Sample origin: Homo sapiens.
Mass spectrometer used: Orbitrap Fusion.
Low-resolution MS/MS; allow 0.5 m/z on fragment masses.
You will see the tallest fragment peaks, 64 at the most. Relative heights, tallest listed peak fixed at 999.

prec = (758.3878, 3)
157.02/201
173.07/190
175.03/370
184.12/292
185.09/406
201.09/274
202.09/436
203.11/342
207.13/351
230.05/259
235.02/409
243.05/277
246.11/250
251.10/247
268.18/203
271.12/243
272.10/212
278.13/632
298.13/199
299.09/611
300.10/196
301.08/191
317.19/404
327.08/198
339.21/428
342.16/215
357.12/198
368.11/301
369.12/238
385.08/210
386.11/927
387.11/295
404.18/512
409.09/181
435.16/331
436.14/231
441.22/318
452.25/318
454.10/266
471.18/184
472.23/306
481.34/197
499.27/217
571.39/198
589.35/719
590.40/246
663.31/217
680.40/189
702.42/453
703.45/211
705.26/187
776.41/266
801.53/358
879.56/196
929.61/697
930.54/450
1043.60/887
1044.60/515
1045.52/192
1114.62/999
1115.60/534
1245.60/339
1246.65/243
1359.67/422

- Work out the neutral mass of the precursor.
  2272.142 Da = 3 × (m/z − 1.00728).

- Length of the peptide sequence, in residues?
  Peptide length = 21 residues.

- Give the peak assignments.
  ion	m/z
y11	1114.62
b4-H2O	386.11
y10	1043.60
y5	589.35
y9	929.61
b3-H2O	299.09
y11 isotope	1115.60
y10 isotope	1044.60
b4	404.18
y6	702.42
y9 isotope	930.54
y3	339.21
y13	1359.67
b3	317.19
a2	175.03
y7	801.53
y12	1245.60
y4	452.25
y13 3+	454.10
y2-NH3	251.10
y5 isotope	590.40
y12 isotope	1246.65
b5-H2O	499.27
y6 isotope	703.45
y2	268.18
y5-H2O or b10-H2O 2+	571.39
y13 2+	680.40

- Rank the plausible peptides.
  DSNSLAYYNMANGAVIHLALK(+8) 0.99

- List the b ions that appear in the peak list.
  b3 and b4.

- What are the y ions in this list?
  y2, y3, y4, y5, y6, y7, y9, y10, y11, y12 and y13.

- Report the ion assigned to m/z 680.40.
  The ion y13 2+ accounts for m/z 680.40: the last 13 residues (NMANGAVIHLALK), charge 2+.

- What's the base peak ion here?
  Peak at m/z 1114.62, assigned y11: the last 11 residues (ANGAVIHLALK), charge 1+.